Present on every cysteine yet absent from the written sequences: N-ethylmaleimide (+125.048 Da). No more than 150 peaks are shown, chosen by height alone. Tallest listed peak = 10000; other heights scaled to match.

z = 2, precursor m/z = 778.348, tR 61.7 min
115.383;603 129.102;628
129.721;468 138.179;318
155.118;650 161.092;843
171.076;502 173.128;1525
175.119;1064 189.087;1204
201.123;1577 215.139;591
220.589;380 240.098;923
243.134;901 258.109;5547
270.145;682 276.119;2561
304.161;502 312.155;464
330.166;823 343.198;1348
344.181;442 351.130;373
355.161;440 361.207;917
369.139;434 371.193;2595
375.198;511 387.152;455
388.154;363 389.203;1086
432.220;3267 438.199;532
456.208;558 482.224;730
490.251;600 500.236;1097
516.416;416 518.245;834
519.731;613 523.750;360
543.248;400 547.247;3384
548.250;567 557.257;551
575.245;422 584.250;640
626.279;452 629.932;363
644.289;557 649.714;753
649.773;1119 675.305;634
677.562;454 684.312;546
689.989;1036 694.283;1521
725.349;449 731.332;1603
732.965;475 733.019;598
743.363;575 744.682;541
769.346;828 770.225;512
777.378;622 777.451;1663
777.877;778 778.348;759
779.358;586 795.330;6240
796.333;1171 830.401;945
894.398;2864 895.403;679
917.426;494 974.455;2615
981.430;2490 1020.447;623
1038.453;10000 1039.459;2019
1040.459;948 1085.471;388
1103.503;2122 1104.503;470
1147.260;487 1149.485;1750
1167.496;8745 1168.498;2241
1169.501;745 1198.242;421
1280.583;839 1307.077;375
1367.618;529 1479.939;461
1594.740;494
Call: TSSIEGSVTM[Oxidation]N[Deamidated]GAER (99%)
Modifications: oxidation on M10 and deamidation on N11
Calculated mass: 1554.6832 Da
Backbone bonds with an ion: 13 of 14
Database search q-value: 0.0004
Precursor neutral mass: 1554.681 Da
Stretches of unproven order: T1-S2
Identified fragments:
y1: 175.119
y2: 304.161
y3: 375.198
y4: 432.220
y5: 547.247
y6: 694.283
y7: 795.330
y8: 894.398
y9: 981.430
y10: 1038.453
y10(2+): 519.731
y11: 1167.496
y11(2+): 584.250
y12: 1280.583
y13: 1367.618
y13(2+): 684.312
b2: 189.087
b3: 276.119
b4: 389.203
b5: 518.245
y7-CH4SO: 731.332
y8-CH4SO: 830.401
y9-CH4SO: 917.426
y10-CH4SO: 974.455
y10-H2O: 1020.447
y11-CH4SO: 1103.503
y11-H2O: 1149.485
y11-H2O(2+): 575.245
y13-H2O(2+): 675.305
b2-H2O: 171.076
b3-H2O: 258.109
b4-H2O: 371.193
b5-H2O: 500.236
b6-H2O: 557.257
b7-H2O: 644.289
b8-H2O: 743.363
a2: 161.092
a4: 361.207
a5: 490.251
prec-H2O(2+): 769.346
prec(2+): 778.348
internal SI-CO: 173.128
internal SI: 201.123
internal IE-CO: 215.139
internal IE: 243.134
internal SIE-H2O: 312.155
internal SIE: 330.166
y5 isotope: 548.250
y7 isotope: 796.333
y8 isotope: 895.403
y10 isotope: 1039.459
y10 2nd isotope: 1040.459
y11-CH4SO isotope: 1104.503
y11 isotope: 1168.498
y11 2nd isotope: 1169.501

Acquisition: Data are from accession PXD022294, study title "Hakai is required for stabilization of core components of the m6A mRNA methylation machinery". The sample under study is from Drosophila melanogaster. Recorded for this sample: strain: S2R+; material: cells; genotype: control knockdown (lacZ dsRNA). Protein digestion was performed with trypsin. Which instrument and fragmentation? Q Exactive Plus and HCD.